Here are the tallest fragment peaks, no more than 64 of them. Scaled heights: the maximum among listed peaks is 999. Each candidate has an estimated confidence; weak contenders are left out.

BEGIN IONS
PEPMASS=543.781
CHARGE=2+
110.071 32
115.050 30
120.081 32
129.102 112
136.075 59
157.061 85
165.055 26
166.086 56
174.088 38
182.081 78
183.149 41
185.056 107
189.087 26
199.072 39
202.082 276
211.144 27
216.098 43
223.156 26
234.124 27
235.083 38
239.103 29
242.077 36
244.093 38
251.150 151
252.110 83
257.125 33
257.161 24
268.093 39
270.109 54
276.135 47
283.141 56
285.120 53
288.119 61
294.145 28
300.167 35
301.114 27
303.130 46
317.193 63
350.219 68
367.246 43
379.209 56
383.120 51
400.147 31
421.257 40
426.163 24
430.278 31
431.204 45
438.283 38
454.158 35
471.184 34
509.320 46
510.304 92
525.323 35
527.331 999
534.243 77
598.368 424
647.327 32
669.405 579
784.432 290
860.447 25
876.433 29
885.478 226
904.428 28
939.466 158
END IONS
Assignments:
* 174.09 = a2
* 183.15 = PI-CO internal
* 185.06 = b2-NH3
* 202.08 = b2
* 211.14 = PI internal
* 216.10 = NT internal
* 270.11 = TDA-H2O internal
* 285.12 = b3-H2O
* 288.12 = TDA internal
* 300.17 = y3-NH3
* 303.13 = b3
* 317.19 = y3
* 367.25 = PIR internal
* 400.15 = b4-H2O
* 430.28 = y4
* 438.28 = APIR internal
* 471.18 = b5-H2O
* 510.30 = y5-NH3
* 527.33 = y5
* 598.37 = y6
* 669.41 = y7
* 784.43 = y8
* 885.48 = y9
Peptide: SNTDAAPIRAA
Probability: 0.99
Modifications: none
Molecular formula: C44H75N15O17
Monoisotopic mass: 1085.5465 Da
Share of listed intensity explained: 64%
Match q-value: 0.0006
Precursor neutral mass: 1085.547 Da
Specificity: one end was not made by the enzyme

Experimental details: Organism: Caenorhabditis elegans. Experimental condition: strain: syp-4::ha(ie29); gfp::cosa-1(meIs8); genotype: HA-tagged SYP-4, GFP-tagged COSA-1; material: meiotic nuclei from germline; time: young adult (48 hours after L1); medium: peptone-enriched nematode growth medium with E. coli OP50; treatment: bait: anti-HA antibody (SYP-4::HA); extract: anti-HA immunoprecipitation, in-gel digestion. Protease used: chymotrypsin.